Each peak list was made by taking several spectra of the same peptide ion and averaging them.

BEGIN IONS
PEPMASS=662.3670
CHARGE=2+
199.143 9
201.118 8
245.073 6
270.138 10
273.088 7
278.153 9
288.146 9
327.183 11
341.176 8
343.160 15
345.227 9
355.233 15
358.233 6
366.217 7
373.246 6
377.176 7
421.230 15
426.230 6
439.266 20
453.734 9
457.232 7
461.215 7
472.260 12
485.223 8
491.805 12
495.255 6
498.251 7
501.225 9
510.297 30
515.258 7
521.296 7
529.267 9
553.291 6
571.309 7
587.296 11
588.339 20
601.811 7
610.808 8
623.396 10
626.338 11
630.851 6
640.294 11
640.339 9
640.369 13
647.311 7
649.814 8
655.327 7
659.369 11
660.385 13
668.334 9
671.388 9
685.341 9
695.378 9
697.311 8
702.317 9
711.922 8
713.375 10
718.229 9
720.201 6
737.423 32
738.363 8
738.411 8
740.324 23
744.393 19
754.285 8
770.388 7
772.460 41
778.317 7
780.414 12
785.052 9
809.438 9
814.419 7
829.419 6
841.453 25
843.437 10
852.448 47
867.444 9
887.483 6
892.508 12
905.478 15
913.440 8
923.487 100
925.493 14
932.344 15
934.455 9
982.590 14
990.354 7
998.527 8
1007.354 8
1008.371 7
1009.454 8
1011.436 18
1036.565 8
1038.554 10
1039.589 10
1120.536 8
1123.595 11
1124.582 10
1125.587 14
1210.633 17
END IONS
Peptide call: LSSLADNLALLGH - very high, 99%
Explained intensity: 37%
Bonds covered: 10 of 12
Fragment ions: b2 = 201.118 | b3-H2O = 270.138 | b3 = 288.146 | DNL internal = 343.160 | ALLG internal = 355.233 | y4 = 439.266 | y9-NH3^2 = 453.734 | b5 = 472.260 | y5 = 510.297 | y11-H2O^2 = 553.291 | b6 = 587.296 | y6 = 623.396 | y7 = 737.423 | b8 = 814.419 | y8 = 852.448 | b9-H2O = 867.444 | y9-H2O = 905.478 | y9 = 923.487 | b10 = 998.527 | y10 = 1036.565 | y11 = 1123.595 | y11 isotope = 1124.582 | y11 2nd isotope = 1125.587 | y12 = 1210.633

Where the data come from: The sample analysed here came from Zea mays. The technique used to fragment the peptides was CID.